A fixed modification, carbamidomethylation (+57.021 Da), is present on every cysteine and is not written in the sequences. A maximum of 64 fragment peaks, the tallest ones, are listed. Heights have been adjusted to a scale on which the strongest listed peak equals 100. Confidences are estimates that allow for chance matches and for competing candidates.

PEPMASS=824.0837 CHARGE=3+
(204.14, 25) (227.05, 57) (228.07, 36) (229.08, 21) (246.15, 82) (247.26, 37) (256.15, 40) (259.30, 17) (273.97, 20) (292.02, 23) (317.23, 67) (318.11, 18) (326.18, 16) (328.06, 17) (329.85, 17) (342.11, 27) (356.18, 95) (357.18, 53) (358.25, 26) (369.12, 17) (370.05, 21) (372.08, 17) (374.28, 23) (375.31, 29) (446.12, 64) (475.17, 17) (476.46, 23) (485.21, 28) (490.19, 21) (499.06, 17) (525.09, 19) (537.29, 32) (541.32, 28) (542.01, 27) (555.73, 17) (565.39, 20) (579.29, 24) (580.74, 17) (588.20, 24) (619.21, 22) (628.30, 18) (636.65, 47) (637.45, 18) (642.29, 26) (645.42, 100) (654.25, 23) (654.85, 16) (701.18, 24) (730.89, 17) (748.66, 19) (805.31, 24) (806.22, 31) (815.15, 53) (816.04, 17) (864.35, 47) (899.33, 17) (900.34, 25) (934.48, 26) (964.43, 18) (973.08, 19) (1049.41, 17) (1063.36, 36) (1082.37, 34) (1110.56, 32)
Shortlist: {"KNMTLSQMDVATSAKPSDTFAVK": "fairly confident, 90%"}
Mods: none
Elemental formula: C105H176N28O36S2
Calculated mass: 2469.2243 Da
Error: +2.0 ppm
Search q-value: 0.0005
Order not fixed by the main ion series: K1-M3, S6-M8, V10-S13, A14-K15, P16-D18, T19-F20, V22-K23
Explained peaks: 246.15 y2, 317.23 y3, 565.39 y5, 864.35 y8, 1063.36 y10, 374.28 b3, 475.17 b4, 588.20 b5, 934.48 b8, 1049.41 b9, 446.12 y4-H2O, 356.18 b3-H2O, 730.89 b14-H2O^2

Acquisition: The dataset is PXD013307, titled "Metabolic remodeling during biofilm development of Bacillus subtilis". The sample comes from Bacillus subtilis subsp. subtilis NCIB 3610 = ATCC 6051 = DSM 10. Recorded for this sample: strain: NCIB 3610; material: pellicle biofilm cells; time: 32 h. Protein cleavage by trypsin. Fragment ions were generated by HCD. Fragment m/z values are accurate only to about 0.5.